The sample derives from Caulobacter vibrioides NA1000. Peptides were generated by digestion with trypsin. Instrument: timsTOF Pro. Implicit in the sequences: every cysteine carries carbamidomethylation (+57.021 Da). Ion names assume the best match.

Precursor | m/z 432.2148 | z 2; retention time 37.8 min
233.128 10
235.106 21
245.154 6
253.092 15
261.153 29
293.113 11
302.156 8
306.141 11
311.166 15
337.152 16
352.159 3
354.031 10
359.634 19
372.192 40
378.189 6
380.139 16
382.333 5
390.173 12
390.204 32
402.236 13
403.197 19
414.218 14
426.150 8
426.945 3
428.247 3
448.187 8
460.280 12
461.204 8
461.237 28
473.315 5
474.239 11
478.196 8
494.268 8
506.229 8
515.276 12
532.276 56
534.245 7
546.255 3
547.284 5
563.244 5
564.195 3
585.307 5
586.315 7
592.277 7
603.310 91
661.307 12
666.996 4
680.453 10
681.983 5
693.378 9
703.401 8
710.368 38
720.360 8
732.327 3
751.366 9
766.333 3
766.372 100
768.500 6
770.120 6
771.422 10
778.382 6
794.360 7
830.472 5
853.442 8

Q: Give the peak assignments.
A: a2 (233.128), int(YA) (235.106), y3 (261.153), y7++ (302.156), y4-H2O (372.192), y4 (390.204), b4 (403.197), y5 (461.237), b5 (474.239), y6 (532.276), y7-H2O (585.307), y7 (603.310), y8 (766.372)

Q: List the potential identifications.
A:
#1 PYAAAEGGK, probability 0.99

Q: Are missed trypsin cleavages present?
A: There are none.